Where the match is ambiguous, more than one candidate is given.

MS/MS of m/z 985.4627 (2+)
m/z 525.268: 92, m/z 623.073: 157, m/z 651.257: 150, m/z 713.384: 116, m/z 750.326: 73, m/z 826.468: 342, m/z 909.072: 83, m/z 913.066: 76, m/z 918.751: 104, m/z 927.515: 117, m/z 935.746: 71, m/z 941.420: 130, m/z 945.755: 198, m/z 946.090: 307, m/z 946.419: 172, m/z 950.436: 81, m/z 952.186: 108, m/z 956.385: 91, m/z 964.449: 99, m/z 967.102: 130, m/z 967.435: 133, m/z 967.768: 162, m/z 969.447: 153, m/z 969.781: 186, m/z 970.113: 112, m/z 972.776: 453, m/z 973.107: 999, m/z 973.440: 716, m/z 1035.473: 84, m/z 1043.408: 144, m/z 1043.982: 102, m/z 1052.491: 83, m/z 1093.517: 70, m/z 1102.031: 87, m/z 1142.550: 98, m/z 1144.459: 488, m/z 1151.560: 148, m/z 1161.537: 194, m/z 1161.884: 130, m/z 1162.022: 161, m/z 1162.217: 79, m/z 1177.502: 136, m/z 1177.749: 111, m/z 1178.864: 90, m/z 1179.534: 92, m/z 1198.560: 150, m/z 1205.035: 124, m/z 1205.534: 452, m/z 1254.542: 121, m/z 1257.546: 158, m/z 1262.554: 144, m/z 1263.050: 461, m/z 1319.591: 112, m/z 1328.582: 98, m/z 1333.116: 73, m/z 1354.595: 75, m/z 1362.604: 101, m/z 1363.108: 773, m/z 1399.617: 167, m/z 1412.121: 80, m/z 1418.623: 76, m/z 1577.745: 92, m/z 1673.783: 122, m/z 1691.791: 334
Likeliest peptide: TGDIAIAAITSC[Carbamidomethyl]TNTSNPY
Estimated confidence: strong
Modifications: carbamidomethylation on C12
Monoisotopic mass: 1968.9099 Da
Mass error: +0.5 ppm
Bonds covered: 8 of 18
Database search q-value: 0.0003
From protein: Aconitate hydratase A (acnA, P63433)
Location: 432-450
Taxon: Staphylococcus aureus
Measured neutral mass: 1968.911 Da
Peptide ends: one end was not made by the enzyme
Order not fixed by the main ion series: T1-I6, C12-S16, P18-Y19
Peak annotations:
* 1144.459 = y10
* 826.468 = b9
* 1691.791 = b17
* 1399.617 = y13
* 1257.546 = y11
* 1043.408 = y9
* 1673.783 = b17-H2O
* 927.515 = b10
* 713.384 = b8
* 1328.582 = y12
* 1577.745 = b16
* 956.385 = y8

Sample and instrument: The sample comes from Staphylococcus aureus. Experimental condition: strain: USA300 JE2; material: cells; medium: tryptic soy agar with 100 mM MgCl2; time: 24 h growth; extract: streptavidin enrichment of probe-labelled proteins. Proteins were subjected to digestion with trypsin. The mass spectrometer used was LTQ Orbitrap, with CID as the fragmentation method.